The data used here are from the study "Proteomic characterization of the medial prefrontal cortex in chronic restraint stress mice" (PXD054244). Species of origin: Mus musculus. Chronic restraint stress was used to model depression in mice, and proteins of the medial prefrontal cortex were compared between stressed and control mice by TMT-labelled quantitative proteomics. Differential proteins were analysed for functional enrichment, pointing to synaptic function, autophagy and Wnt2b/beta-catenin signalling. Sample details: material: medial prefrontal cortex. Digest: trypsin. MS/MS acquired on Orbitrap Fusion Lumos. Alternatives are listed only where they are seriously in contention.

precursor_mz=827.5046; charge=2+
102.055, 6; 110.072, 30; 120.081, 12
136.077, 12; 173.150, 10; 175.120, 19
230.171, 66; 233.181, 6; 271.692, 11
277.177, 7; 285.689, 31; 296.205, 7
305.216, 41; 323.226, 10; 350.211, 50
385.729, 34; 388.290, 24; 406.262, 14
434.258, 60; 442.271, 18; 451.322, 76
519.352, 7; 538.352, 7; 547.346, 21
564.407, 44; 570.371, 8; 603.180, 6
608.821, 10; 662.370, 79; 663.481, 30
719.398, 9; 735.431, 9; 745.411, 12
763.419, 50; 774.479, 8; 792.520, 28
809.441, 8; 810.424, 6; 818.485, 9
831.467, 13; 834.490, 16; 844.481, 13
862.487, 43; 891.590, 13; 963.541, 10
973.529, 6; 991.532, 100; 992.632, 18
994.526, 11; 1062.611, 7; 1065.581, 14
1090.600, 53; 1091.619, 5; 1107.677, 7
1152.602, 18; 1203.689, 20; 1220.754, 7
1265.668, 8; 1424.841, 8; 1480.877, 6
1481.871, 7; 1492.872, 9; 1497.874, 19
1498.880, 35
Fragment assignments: 102.06: imm E; 305.22: tag ion; 406.26: a1; 434.26: b1; 451.32: y1; 519.35: a2; 547.35: b2; 564.41: y2; 662.37: b3; 663.48: y3; 745.41: b4-18; 763.42: b4; 792.52: y4; 834.49: a5; 844.48: b5-18; 862.49: b5; 891.59: y5; 963.54: a6; 973.53: b6-18; 991.53: b6; 992.63: y6; 1062.61: a7; 1090.60: b7; 1107.68: y7; 1203.69: b8; 1220.75: y8
Likeliest peptide: [+304.2071]-ELDTVEVLK[+304.2071] (0.99)
Mods: a TMTpro tag on the N-terminus and a TMTpro tag on K9; Chemical formula: C62[13C]14H130N12[15N]4O23; Theoretical neutral mass: 1652.9846 Da; Matched intensity: 57%; Cleavages seen: 8 of 8; Taxon: Mus musculus; Measured neutral mass: 1652.995 Da; Order not fixed by the main ion series: none